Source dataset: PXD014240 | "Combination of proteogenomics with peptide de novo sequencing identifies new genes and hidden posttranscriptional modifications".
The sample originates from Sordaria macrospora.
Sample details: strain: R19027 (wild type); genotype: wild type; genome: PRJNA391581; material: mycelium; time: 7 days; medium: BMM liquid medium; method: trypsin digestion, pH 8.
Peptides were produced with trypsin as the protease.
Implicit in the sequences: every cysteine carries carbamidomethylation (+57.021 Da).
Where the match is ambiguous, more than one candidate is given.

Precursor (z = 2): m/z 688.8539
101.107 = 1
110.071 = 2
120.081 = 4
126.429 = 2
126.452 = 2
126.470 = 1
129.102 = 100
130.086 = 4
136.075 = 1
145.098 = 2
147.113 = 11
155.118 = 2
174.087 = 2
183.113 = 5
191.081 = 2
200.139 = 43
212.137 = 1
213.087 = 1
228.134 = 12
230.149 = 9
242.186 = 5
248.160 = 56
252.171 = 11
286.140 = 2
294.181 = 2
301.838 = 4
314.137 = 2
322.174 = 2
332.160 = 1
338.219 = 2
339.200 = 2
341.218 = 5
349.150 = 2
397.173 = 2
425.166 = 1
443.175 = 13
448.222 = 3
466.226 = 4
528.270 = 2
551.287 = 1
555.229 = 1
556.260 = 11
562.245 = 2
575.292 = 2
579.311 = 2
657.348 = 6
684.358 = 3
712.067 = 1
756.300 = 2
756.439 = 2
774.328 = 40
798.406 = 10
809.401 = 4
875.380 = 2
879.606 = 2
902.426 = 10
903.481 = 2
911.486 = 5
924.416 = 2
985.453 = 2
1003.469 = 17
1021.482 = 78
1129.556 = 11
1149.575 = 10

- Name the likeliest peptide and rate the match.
  NLKPDTEIW[+31.9898]TK
Reliability: good
Alternative assignments: none

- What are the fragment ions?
  y1: 147.11
y2: 248.16
y3: 466.23
y4: 579.31
y6: 809.40
y8: 1021.48
y9: 1149.58
y9++: 575.29
b2: 228.13
b7: 798.41
b8: 911.49
b9: 1129.56
y1-H2O: 129.10
y1-NH3: 130.09
y2-H2O: 230.15
y3-H2O: 448.22
y8-H2O: 1003.47
b3-H2O: 338.22
b3-NH3: 339.20
b5-NH3: 551.29
a2: 200.14
int. PD: 213.09
int. LK: 242.19
int. IW[+31.9898]: 332.16
int. PDTE: 443.18
int. PDTEI: 556.26
int. PDTEIW[+31.9898]: 774.33
immonium K: 101.11

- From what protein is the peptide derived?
  CENP-V/GFA domain-containing protein (SMACR_06573, A0A8S8ZSD7), residues 108 to 118.

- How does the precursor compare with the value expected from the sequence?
  The computed m/z is 688.8564; the error is therefore -3.7 ppm.

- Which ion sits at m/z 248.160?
  For m/z 248.160, the assignment is y2: the last 2 residues (TK), charge 1+.

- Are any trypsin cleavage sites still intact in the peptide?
  It has none.